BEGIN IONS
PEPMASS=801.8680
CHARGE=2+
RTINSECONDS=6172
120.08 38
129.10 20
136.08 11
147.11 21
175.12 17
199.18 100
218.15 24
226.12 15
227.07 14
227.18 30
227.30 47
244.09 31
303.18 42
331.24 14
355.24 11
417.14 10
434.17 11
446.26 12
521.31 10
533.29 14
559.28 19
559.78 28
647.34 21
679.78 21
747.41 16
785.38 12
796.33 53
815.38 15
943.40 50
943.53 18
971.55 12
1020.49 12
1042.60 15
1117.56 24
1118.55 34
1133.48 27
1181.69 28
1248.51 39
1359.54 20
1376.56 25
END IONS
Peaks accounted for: 147.11 is y(1), 218.15 is y(2), 331.24 is y(3), 446.26 is y(4), 533.29 is y(5), 647.34 is y(6), 796.33 is y(7), 943.40 is y(8), 1133.48 is y(9), 1248.51 is y(10), 1376.56 is y(11), 227.18 is b(2), 355.24 is b(3), 129.10 is y(1)-H2O, 1359.54 is y(11)-NH3, 679.78 is y(11)-H2O^2, 199.18 is a(2), 244.09 is int. QD, 434.17 is int. QDW(kyn), 120.08 is imm F
Peptide candidates: {"LIQDW(kyn)FC(mmts)NSDIAK": "fairly confident"}
Molecular formula: C70H107N17O22S2
Calculated monoisotopic mass: 1601.7218 Da
Precursor mass error: -0.2 ppm
Cleavages seen: 11 of 12
Precursor neutral mass: 1601.721 Da

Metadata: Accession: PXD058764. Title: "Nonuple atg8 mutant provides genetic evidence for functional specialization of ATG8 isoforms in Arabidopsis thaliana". In terms of species, the sample is from Arabidopsis thaliana. The sample: strain: Col-0; material: seedlings, 7-day-old; extract: streptavidin pull-down of biotinylated proteins, on-bead trypsin digest. The protease used was trypsin. Instrument and fragmentation method: Orbitrap Exploris 480, HCD.